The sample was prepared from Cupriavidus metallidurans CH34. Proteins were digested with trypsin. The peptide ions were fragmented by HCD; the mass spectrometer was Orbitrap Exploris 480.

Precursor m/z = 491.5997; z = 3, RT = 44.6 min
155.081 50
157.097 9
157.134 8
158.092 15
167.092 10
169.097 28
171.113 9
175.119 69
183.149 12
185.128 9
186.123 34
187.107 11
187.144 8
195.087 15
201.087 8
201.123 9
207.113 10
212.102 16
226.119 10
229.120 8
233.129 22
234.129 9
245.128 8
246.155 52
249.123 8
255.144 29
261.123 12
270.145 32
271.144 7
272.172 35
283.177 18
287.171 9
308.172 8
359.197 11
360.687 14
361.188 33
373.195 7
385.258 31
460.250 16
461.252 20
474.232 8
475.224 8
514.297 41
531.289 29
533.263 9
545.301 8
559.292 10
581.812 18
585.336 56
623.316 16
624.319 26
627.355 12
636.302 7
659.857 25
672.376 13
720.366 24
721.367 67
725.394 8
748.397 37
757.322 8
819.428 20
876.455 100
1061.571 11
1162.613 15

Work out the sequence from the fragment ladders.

For the precursor at m/z 491.5997 in charge state 3+, the neutral mass is 1471.777 Da.

y ladder, starting at 19.018 for water plus a proton, read from the C-terminus:
y1 175.119: +156.101 = R
y2 272.172: +97.053 = P
y3 385.258: +113.086 = L/I
y4 514.297: +129.039 = E
y5 585.336: +71.039 = A
y6 748.397: +163.061 = Y
y7 819.428: +71.031 = A
y8 876.455: +57.027 = G
y9 1061.571: +185.116 = K(+57.02)
y10 1162.613: +101.042 = T
Between the last y ion and the whole peptide (MH+): 310.17 = a stretch that the mass alone does not identify

With a proton (1.007) as the starting point, the b ladder from the N-terminus reads:
b2 155.081: +154.074 = possibly G + P (order not shown)
b3 212.102: +57.021 = G
b(n) 725.394: +513.292 = a stretch that the mass alone does not identify

Between the cleavages of b 212.102 and y 1162.613, by the precursor mass: 99.08 = V

The steps fix [154.074]GVTK[Carbamidomethyl]GAYAELPR, where a mass stands for residues that they leave open. Mass does not tell L from I, so L stands for either.

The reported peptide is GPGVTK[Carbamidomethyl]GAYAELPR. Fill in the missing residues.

GP weighs 154.074, for the gap of 154.074.
Total: 1471.778 Da calculated, 1471.777 Da from the precursor.

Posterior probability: 0.90
Marked peaks:
  155.081 b2
  157.097 internal GV
  158.092 y1-NH3
  175.119 y1
  201.087 internal AE
  201.123 internal VT
  212.102 b3
  255.144 y2-NH3
  272.172 y2
  287.171 internal TK[Carbamidomethyl]
  385.258 y3
  514.297 y4
  531.289 y9++
  581.812 y10++
  585.336 y5
  659.857 y12++
  725.394 b8
  748.397 y6
  819.428 y7
  876.455 y8
  1061.571 y9
  1162.613 y10